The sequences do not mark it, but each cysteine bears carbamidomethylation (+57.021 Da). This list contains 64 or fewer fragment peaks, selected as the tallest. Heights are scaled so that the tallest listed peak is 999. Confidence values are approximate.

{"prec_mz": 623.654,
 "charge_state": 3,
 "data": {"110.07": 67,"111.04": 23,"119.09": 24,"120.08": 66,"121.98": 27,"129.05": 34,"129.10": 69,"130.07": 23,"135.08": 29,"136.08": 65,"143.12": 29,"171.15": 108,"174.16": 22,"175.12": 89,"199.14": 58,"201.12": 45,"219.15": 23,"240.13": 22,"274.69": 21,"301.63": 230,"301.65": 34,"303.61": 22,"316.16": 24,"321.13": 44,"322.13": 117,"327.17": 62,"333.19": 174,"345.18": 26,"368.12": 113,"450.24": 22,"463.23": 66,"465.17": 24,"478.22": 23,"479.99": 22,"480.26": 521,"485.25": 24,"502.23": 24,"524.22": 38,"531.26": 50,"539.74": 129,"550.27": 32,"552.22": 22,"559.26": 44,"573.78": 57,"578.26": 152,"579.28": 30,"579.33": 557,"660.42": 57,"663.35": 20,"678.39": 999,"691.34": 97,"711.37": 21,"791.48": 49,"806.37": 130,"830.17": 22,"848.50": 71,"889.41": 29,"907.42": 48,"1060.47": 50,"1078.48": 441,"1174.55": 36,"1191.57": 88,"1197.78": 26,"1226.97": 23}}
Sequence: DDHPILDTNGIVVFGTR (high)
Modified residues: none
Elemental formula: C82H129N23O27
Theoretical neutral mass: 1867.9428 Da
Bond coverage: 13 of 16
Peak labels: immonium H = 110.07; immonium F = 120.08; VV-CO internal = 171.15; y1+ = 175.12; VV internal = 199.14; y3-NH3+ = 316.16; y3+ = 333.19; b3+ = 368.12; y4-NH3+ = 463.23; b4+ = 465.17; y4+ = 480.26; b9-H2O++ = 502.23; b10++ = 539.74; a5+ = 550.27; b5+ = 578.26; y5+ = 579.33; y6+ = 678.39; b6+ = 691.34; y7+ = 791.48; b7+ = 806.37; y8+ = 848.50; b8-H2O+ = 889.41; b8+ = 907.42; b10-H2O+ = 1060.47; b10+ = 1078.48; b11-NH3+ = 1174.55; b11+ = 1191.57

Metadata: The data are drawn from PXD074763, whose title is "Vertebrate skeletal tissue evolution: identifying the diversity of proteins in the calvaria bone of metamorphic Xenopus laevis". This one is from Xenopus laevis. Sample conditions: material: calvaria bone (frontoparietal); time: stage NF60 (metamorphic tadpole). Protease used: trypsin. Instrument for these spectra: Q Exactive HF-X. Processing: isotope clusters collapsed and converted to charge 1; other peaks left as measured.